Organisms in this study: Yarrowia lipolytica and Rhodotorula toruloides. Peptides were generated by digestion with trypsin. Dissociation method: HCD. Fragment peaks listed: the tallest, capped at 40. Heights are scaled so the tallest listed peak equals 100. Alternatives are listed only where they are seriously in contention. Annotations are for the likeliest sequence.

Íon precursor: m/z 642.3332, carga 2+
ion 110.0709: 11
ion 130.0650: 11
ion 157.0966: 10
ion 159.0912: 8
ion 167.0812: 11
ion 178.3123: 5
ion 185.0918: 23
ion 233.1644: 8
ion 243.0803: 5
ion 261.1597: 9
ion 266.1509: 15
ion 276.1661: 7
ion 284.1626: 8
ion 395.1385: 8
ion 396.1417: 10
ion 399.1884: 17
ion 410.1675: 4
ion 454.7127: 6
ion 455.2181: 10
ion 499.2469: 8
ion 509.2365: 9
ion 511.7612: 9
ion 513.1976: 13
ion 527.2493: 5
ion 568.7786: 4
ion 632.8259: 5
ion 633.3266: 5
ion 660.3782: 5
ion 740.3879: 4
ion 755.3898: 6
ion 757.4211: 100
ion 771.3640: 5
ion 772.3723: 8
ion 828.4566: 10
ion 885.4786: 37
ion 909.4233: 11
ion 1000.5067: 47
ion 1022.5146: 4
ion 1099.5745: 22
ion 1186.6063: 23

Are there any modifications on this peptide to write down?
The answer is no.

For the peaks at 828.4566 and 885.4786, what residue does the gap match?
The match is glycine (G): gap 57.0220, residue mass 57.0215.

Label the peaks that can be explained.
276.1661: y2 +TR | 757.4211: y7 | 828.4566: y8 +A | 885.4786: y9 +G | 1000.5067: y10 +D | 1099.5745: y11 +V | 1186.6063: y12 +S | 185.0918: b2 +PS | 284.1626: b3 +V | 399.1884: b4 +D | 527.2493: b6 +GA | 740.3879: y7-NH3 | 167.0812: b2-H2O | 266.1509: b3-H2O | 509.2365: b6-H2O | 157.0966: a2 | 633.3266: prec-H2O++

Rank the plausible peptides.
PSVDGAPGVVETR, probability 0.99

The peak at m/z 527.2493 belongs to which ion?
The ion b6 gives the peak at m/z 527.2493; it corresponds to the first 6 residues (PSVDGA), charge 1+.

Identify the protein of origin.
DNA 3'-5' helicase (FGENESH: predicted gene_15.198, A0A0K3CUU3, Rhodotorula toruloides), residues 989 to 1001 (shared; other genes: 1).

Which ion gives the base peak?
The peak at m/z 757.4211 is the ion y7, which here means the last 7 residues (PGVVETR), charge 1+.